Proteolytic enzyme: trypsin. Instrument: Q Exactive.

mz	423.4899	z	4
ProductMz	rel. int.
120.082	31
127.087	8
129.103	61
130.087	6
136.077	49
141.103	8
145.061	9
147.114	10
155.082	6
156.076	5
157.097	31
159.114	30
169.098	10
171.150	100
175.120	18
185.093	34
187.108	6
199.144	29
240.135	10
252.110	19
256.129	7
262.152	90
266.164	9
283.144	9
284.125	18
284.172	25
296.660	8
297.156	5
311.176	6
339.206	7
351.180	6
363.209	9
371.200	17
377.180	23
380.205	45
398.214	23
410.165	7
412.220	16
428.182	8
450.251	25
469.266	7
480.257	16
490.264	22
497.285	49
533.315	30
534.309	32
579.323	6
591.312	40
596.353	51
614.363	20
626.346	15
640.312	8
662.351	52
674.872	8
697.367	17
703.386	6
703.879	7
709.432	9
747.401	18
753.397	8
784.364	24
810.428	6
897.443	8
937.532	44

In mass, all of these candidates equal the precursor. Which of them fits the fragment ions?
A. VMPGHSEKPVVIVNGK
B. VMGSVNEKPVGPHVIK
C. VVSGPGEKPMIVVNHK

The answer is C. Matched b and y ion counts: 1 for A, 1 for B and 14 for C.

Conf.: 99%
Annotation: y1-H2O = 129.10 | y1-NH3 = 130.09 | y1 = 147.11 | a2 = 171.15 | b2 = 199.14 | internal-PGE = 284.13 | y2 = 284.17 | internal-VNH = 351.18 | y3-H2O = 380.21 | y3 = 398.21 | internal-PGEK = 412.22 | y12 3+ = 450.25 | y8 2+ = 469.27 | y4-NH3 = 480.26 | y4 = 497.29 | y9 2+ = 533.32 | y5-NH3 = 579.32 | y5 = 596.35 | y11 2+ = 626.35 | internal-PGEKPM = 640.31 | y12 2+ = 674.87 | y13 2+ = 703.39 | y6 = 709.43 | y8 = 937.53